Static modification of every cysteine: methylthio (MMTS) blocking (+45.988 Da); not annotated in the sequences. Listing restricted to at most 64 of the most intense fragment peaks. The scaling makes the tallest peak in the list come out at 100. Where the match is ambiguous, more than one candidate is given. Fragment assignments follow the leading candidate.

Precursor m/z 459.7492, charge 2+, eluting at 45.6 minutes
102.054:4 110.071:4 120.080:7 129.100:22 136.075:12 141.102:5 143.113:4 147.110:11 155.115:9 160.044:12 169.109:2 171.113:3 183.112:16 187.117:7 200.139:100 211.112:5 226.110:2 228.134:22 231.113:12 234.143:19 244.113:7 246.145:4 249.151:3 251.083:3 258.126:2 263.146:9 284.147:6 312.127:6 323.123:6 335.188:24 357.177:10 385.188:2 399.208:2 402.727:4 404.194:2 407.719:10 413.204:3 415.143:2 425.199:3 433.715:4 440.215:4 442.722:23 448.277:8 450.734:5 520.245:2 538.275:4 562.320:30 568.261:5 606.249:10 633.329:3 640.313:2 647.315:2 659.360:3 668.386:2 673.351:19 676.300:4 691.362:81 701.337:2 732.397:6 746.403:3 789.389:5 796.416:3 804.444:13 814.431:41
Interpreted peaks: {"y(2) +SK": 234.143, "y(4) +LT": 448.277, "y(5) +N": 562.320, "y(6) +E": 691.362, "y(7) +L": 804.444, "y(7)^2+": 402.727, "b(2) +NL": 228.134, "b(3) +E": 357.177, "y(6)-18": 673.351, "a(2)": 200.139, "E immonium": 102.054}
Call: NLENLTSK (firm)
Modified residues: none | Chemical formula: C38H67N11O15 | Calculated monoisotopic mass: 917.4818 Da | Mass error: +2.2 ppm | Matched intensity: 46% | Cleavages seen: 5 of 7 | Measured neutral mass: 917.484 Da | Peptide ends: one end was not made by the enzyme

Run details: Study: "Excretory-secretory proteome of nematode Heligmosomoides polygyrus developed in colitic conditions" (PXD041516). This one is from Heligmosomoides polygyrus bakeri. Conditions of this sample: material: excretory-secretory products; time: L4 stage (6 days post infection). The proteins underwent trypsin digestion. Acquired on LTQ Orbitrap Elite.